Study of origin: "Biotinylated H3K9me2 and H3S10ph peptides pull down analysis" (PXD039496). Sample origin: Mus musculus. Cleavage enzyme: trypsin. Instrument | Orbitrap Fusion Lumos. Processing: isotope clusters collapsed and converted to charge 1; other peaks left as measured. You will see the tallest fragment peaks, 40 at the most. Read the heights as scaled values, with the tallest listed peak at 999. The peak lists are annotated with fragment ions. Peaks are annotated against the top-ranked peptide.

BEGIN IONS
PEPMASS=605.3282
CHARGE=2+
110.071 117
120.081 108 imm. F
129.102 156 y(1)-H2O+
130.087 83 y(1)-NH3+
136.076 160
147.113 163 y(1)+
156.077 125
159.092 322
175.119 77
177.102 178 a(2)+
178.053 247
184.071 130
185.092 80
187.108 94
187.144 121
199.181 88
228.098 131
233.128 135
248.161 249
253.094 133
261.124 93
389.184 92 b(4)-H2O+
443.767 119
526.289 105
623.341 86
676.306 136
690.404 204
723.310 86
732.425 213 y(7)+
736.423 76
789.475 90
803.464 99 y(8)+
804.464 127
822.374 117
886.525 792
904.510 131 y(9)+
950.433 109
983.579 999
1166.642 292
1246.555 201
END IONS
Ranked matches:
  GFTTASSIANLK	0.90
Theoretical neutral mass: 1208.6401 Da
Mass error: +1.4 ppm
Explained intensity: 17%
Cleavages seen: 4 of 11
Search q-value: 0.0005
Source protein: Cyclin-dependent kinase 2-interacting protein (Cinp, Q9D0V8)
Protein's organism: Mus musculus